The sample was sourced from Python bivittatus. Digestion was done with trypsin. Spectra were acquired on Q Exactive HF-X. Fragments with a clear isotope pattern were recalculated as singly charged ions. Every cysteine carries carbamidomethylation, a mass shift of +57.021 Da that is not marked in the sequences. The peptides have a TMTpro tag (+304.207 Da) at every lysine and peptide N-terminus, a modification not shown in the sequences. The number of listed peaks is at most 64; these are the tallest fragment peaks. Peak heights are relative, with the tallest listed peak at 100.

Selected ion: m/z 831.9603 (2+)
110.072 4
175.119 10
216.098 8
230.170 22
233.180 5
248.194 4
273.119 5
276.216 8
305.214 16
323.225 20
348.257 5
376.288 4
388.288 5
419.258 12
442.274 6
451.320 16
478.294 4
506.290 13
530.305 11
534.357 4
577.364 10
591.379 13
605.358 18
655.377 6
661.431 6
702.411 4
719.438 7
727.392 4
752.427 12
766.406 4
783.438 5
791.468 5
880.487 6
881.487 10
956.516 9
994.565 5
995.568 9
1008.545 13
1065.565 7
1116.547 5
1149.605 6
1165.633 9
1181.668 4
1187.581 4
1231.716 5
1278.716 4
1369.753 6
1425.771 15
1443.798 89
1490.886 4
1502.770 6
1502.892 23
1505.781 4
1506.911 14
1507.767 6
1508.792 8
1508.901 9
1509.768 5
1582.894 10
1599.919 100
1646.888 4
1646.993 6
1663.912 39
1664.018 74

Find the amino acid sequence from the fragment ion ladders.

Converting the precursor at m/z 831.9603 (2+) to neutral mass gives 1661.906 Da.

For the y series, read from the C-terminus and start from water plus a proton (19.018):
y1 451.320: +432.302 = K(+304.21)
y3 655.377: +204.057 = tentatively G + M(+15.99), order unknown
y4 783.438: +128.061 = Q
What remains between the final y ion and the whole peptide (MH+)? 879.48 = an unassigned stretch

We read the b series from the N-terminus, starting from a proton (1.007):
b1 419.258: +418.251 = N with the terminal +304.21
b2 506.290: +87.032 = S
b3 605.358: +99.068 = V
b4 752.427: +147.069 = F
b5 880.487: +128.060 = Q
b6 1008.545: +128.058 = Q
b7 1065.565: +57.020 = G
Difference between MH+ less water and the last b ion: 579.34 = tentatively K(+304.21) + M(+15.99), order unknown

The complement of y 451.320 lies 147.04 from b 1065.565: M(+15.99)

The sequence assigned to this spectrum is NSVFQQGM[Oxidation]K, and its computed mass is 1661.906 Da.

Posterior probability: 0.99
Explained peaks:
intact tag	305.214
b1	419.258
y1	451.320
a2	478.294
b2	506.290
y2-CH4SO	534.357
a3	577.364
y3-CH4SO	591.379
b3	605.358
y3	655.377
y4-CH4SO	719.438
b4	752.427
y4-NH3	766.406
y4	783.438
b5	880.487
y6-CH4SO	994.565
b6	1008.545
b7	1065.565